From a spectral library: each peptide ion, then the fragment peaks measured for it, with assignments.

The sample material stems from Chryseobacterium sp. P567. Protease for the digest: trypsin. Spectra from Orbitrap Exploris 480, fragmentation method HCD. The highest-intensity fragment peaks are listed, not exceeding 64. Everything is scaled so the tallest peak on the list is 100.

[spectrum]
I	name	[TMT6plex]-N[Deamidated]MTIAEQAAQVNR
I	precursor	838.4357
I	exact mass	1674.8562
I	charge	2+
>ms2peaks
1520.745:21
1519.738:16
1518.737:13
1517.734:5
1503.725:3
1501.725:4
1446.699:12
1428.688:4
1400.693:5
1357.649:3
1331.672:77 y12
1314.650:3 y12-NH3
1313.654:2 y12-H2O
1288.640:5 b10
1287.649:2
1200.631:9 y11
1160.581:7 b9
1099.584:7 y10
1089.542:6 b8
1018.505:8 b7
986.501:12 y9
915.463:5 y8
890.448:10 b6
829.923:10 p-NH3 2+
829.430:8 p-H2O 2+
816.423:4
810.466:5
786.421:11 y7
774.355:7
767.424:11
761.405:10 b5
739.428:5
690.369:12 b4
662.373:3 a4
658.363:3 y6
599.333:3
592.350:3
587.324:2 y5
577.284:8 b3
545.276:8
509.758:2
477.323:10
476.238:8 b2
445.728:5
415.250:6
376.275:5
345.197:100 b1
344.217:3
344.189:2
329.146:3 int AEQ
313.187:5
289.162:3 y2
273.212:13
272.135:6 y2-NH3
248.180:23
230.170:26 tag ion
214.119:6 int VN
202.078:11
200.103:2 int QA
188.160:3
186.124:6 int VN-CO
175.119:13 y1
173.149:3
147.966:4
Estimated confidence: 99%

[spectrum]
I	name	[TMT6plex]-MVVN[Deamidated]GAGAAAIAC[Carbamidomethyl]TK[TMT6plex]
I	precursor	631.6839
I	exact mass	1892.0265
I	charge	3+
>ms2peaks
1089.672:8
1088.671:6
1072.565:30 b10
1001.528:22 b9
930.491:29 b8
902.494:5 a8
892.516:10 y6
884.473:13
859.453:76 b7
821.474:25 y5
802.431:16 b6
783.423:7
731.396:41 b5
708.391:91 y4
690.378:5 y4-H2O
674.375:22 b4
652.388:8
648.868:5
637.354:67 y3
623.387:4
619.344:5 y3-H2O
610.395:8
604.313:6
559.347:16 b3
547.311:45
546.307:6 y9 2+
529.298:8
528.335:8
523.345:10
519.316:16
501.269:15
490.291:4
477.323:49 y2
465.749:55
460.281:13 b2
459.312:6 y2-H2O
448.243:24
430.231:100
401.720:44
392.716:8
378.715:5
376.276:50 y1
366.202:13
361.210:8 b1
337.691:4
319.180:8 y3 2+
301.115:4 int N[Deamidated]GAG
279.098:5
264.671:5
251.103:21
248.181:4
244.092:6 int N[Deamidated]GA
230.170:35 tag ion
226.118:14
202.078:56
198.087:4
185.128:7 int AI
169.097:4
157.134:9 int AI-CO
136.076:28
133.043:7 C(cam) immonium
120.081:12
115.086:6
110.071:8
Estimated confidence: 99%

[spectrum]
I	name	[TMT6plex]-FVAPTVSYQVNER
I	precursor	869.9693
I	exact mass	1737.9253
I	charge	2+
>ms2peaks
1584.812:72
1583.809:59
1582.799:44
1580.776:10
1566.787:10
1564.781:6
1510.785:8
1509.761:23
1394.709:10
1362.701:54 y12
1263.632:69 y11
1222.668:10 b9
1192.594:100 y10
1179.620:4
1175.574:5 y10-NH3
1095.530:7
1094.608:7 b8
1089.540:13
1088.540:10
994.495:9 y8
979.520:4
931.545:12 b7
913.536:10 b7-H2O
895.425:14 y7
861.443:22
860.954:19
847.943:10
844.511:15 b6
837.965:7
808.396:5 y6
759.387:7
745.445:13 b5
676.330:6 int PTVSYQ
650.361:26
631.326:6
560.287:7
547.344:79 b3
519.349:12 a3
517.273:5 y4
476.307:85 b2
475.323:5
457.271:4
448.311:23 a2
418.204:5 y3
401.179:10 y3-NH3
379.162:4 int SYQ
377.239:92 b1
376.277:7
349.243:35 a1
345.196:12
273.213:5
230.170:97 tag ion
202.078:50
186.153:7
181.097:5
175.156:4
175.119:51 y1
173.149:12
158.092:7 y1-NH3
136.075:15 Y immonium
132.512:5
120.081:6 F immonium
112.087:5 R-NH3 immonium
110.071:6
Estimated confidence: 99%

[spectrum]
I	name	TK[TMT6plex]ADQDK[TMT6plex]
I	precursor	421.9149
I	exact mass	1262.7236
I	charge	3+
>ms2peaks
805.424:6 y5
734.387:11 y4
727.346:2
717.362:3 y4-NH3
645.376:27 b4
627.367:2 b4-H2O
619.361:31 y3
602.334:53 y3-NH3
601.347:4 y3-H2O
586.837:2
581.846:6 y6 2+
573.333:4 y6-NH3 2+
572.323:3
544.329:13 int K[TMT6plex]AD
530.350:24 b3
502.355:8 a3
491.303:85 y2
490.300:3
473.291:3 y2-H2O
459.313:100 b2
457.297:8
442.285:4 b2-NH3
441.302:7 b2-H2O
431.318:9 a2
429.302:5 int K[TMT6plex]A
415.285:7
400.201:3
386.260:42
376.276:89 y1
359.248:3 y1-NH3
359.184:7 y4-NH3 2+
350.179:3
331.254:7
330.270:10
329.174:5
323.192:4 b4 2+
320.661:6
313.244:27
301.672:4 y3-NH3 2+
301.179:19 y3-H2O 2+
282.072:4
256.673:7 b3-H2O 2+
248.181:3
246.155:5 y2 2+
244.093:10 int DQ
230.170:81 tag ion
229.167:3
227.066:11
226.083:2
221.155:3 b2-H2O 2+
216.163:20
209.056:2
204.098:3
202.078:20
201.157:2
199.071:4
187.071:23 int AD
181.061:5
159.076:10 int AD-CO
157.125:23
141.066:9
133.061:14
119.081:11
115.086:3
Estimated confidence: 99%

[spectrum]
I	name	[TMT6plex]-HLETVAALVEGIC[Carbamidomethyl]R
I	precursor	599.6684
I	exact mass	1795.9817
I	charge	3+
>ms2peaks
1027.519:17
988.523:13 y9
971.595:18
953.585:23
951.546:14 b7
928.446:36
917.486:11 y8
880.504:14 b6
870.550:21
846.450:16 y7
827.397:18
771.482:74
744.408:11
733.364:29 y6
714.317:65
710.403:25 b4
692.393:13 b4-H2O
672.413:90
654.400:10
634.299:33 y5
609.356:16 b3
577.258:39
573.345:49 b9-H2O 2+
572.360:18
558.343:9
555.333:14
505.319:10
505.256:27 y4
487.308:11
487.270:9
473.328:14
472.297:12
453.172:19
448.213:16
447.314:14
440.758:27 b6 2+
405.239:17 b5 2+
396.234:18 b5-H2O 2+
391.242:13
376.276:52
367.230:11 b1
357.662:36
355.705:27 b4 2+
346.700:35 b4-H2O 2+
318.124:14 y2-NH3
305.181:12 b3 2+
267.108:10
262.151:89
248.181:9
230.170:54 tag ion
202.078:100
201.123:14
197.129:11
187.144:12
185.165:9
183.113:10
175.119:28 y1
171.113:9
169.134:10
169.097:12
159.092:10
136.075:24
120.081:73
110.071:82 H immonium
Estimated confidence: 99%